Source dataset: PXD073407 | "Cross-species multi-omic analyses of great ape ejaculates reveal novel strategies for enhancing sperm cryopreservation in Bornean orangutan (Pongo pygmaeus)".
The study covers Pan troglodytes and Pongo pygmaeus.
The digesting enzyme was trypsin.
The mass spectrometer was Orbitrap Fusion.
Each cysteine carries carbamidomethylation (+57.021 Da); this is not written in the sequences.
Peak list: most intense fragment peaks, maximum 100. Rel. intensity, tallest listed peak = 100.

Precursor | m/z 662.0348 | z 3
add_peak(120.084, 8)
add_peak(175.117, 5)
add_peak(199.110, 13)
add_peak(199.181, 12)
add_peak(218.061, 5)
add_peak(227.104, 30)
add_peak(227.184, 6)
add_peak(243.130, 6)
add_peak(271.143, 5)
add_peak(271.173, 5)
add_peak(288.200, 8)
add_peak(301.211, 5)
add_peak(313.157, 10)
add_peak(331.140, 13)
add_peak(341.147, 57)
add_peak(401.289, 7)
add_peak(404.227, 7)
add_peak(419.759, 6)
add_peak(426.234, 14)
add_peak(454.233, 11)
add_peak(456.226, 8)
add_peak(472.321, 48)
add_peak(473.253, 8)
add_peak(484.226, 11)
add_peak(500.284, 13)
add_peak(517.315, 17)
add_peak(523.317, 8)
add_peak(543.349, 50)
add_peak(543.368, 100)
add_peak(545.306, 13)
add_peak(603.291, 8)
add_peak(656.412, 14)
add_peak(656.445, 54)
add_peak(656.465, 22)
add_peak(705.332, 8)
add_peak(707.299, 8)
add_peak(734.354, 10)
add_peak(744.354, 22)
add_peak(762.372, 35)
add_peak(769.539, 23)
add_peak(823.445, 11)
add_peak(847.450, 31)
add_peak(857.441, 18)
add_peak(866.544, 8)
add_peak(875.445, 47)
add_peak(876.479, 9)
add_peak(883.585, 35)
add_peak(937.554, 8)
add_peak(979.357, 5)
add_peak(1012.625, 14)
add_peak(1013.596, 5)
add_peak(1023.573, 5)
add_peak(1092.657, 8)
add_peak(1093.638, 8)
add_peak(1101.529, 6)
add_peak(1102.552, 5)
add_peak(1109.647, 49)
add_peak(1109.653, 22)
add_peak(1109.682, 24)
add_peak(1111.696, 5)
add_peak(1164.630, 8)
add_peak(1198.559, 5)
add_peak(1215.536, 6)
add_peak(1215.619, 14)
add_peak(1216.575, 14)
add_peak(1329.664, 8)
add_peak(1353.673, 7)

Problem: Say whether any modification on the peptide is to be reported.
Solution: Negative.

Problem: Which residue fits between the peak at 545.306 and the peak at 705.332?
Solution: The residue matching the gap of 160.026 is cysteine (C) with carbamidomethylation, residue mass 160.031.

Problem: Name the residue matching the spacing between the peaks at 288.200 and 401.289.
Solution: The distance between the peaks is 113.089, which fits the residue mass of leucine or isoleucine (L/I), 113.084.

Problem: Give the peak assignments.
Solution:
mz,ion
543.37,y5
341.15,int(PEN)
656.45,y6
472.32,y4
875.45,b9
883.59,y8
762.37,b8
847.45,a9
227.10,int(PE)
1109.68,y10
769.54,y7
744.35,b8-H2O
857.44,b9-H2O
517.32,a6
1012.63,y9
199.11,int(PE-CO)
545.31,b6
454.23,int(IPEN)
866.54,y8-NH3
1092.66,y10-NH3
288.20,y2
705.33,b7
401.29,y3
1101.53,b11
175.12,y1
218.06,int(CG)
271.17,y2-NH3
1198.56,b12-NH3

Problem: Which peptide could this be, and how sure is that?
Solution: IGGFGLCGIPENLIAALLR [near certain, 99%]